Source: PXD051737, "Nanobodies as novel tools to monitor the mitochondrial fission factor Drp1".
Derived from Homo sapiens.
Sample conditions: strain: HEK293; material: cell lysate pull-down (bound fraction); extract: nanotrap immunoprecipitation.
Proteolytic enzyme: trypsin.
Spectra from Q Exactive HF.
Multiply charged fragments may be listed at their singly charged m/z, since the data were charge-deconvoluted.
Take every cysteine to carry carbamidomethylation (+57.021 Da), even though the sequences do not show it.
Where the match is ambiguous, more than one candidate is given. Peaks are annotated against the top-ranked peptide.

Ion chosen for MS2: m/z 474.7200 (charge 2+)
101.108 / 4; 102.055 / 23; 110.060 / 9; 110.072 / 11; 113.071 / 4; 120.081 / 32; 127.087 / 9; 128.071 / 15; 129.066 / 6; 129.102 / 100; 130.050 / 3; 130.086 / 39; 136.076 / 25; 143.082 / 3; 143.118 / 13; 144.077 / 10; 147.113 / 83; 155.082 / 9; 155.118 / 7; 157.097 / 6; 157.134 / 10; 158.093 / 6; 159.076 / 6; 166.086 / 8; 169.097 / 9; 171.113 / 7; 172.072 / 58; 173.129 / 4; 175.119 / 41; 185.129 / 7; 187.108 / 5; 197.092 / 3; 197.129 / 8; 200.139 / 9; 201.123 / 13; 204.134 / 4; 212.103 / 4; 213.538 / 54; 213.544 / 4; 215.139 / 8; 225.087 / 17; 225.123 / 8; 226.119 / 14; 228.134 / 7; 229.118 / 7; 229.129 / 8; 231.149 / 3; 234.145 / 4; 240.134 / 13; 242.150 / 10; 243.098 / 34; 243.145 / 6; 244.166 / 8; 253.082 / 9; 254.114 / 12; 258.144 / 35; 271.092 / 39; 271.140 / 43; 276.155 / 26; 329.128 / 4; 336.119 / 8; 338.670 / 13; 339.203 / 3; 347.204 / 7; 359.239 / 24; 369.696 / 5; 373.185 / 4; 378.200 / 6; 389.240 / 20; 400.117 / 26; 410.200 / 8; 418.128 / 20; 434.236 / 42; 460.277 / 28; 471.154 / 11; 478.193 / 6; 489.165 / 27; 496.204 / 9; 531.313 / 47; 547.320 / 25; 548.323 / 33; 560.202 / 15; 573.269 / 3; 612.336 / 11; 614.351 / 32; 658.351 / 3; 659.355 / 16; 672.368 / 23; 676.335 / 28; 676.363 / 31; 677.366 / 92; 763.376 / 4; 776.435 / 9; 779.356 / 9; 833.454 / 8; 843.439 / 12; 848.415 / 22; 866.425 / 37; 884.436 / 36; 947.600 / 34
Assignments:
ion	m/z
y1 +K	147.113
y2 +E	276.155
y3 +L	389.240
y4 +A	460.277
y5 +A	531.313
b2 +(+26)-ED	271.092
b3 +M(ox)	418.128
b4 +A	489.165
b5 +A	560.202
y1-H2O	129.102
y1-NH3	130.086
y2-H2O	258.144
y6-CH4SO	614.351
b2-H2O	253.082
b3-H2O	400.117
b4-H2O	471.154
b5-CH4SO	496.204
a1	128.071
a2	243.098
imm(K)	101.108
imm(E)	102.055
Rank 1: (+26)-EDM(ox)AALEK (prob. 75%)